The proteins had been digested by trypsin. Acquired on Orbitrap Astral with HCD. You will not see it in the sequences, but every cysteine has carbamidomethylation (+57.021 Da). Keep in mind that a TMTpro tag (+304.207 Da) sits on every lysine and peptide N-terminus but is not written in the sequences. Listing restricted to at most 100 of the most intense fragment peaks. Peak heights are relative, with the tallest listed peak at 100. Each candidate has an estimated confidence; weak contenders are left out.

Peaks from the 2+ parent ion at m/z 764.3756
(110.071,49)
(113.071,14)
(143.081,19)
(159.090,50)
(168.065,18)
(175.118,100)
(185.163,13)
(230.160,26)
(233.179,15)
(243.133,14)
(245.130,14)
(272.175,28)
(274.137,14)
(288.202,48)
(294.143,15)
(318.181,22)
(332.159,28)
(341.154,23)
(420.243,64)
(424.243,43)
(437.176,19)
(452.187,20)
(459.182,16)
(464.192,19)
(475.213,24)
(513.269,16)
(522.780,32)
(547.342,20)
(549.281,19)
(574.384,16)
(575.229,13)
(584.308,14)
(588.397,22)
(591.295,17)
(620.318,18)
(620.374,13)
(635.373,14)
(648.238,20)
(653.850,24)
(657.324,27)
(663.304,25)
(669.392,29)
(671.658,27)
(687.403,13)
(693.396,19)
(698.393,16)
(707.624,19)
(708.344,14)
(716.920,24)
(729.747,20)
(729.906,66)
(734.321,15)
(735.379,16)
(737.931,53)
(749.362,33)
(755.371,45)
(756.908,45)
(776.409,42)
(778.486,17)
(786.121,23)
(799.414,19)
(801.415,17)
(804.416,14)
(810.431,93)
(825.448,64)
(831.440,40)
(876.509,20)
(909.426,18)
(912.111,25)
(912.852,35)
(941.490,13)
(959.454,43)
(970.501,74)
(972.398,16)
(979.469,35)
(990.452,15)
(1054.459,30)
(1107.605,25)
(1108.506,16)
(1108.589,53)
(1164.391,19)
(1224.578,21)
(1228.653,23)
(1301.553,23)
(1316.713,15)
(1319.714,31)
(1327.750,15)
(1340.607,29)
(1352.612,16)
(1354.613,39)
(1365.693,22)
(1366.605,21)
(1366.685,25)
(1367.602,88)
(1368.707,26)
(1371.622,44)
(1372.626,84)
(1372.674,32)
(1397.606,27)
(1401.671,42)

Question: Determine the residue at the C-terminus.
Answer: It is arginine (R).

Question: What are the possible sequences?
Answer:
1. DEAEMSSWLR - 0.99

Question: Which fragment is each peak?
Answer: W immonium at 159.09, y(1) at 175.12, y(2) at 288.20, b(1) at 420.24, b(2) at 549.28, b(3) at 620.32, b(4) at 749.36, precursor-H2O^2+ at 755.37, y(8) at 979.47, b(7) at 1054.46, y(9) at 1108.51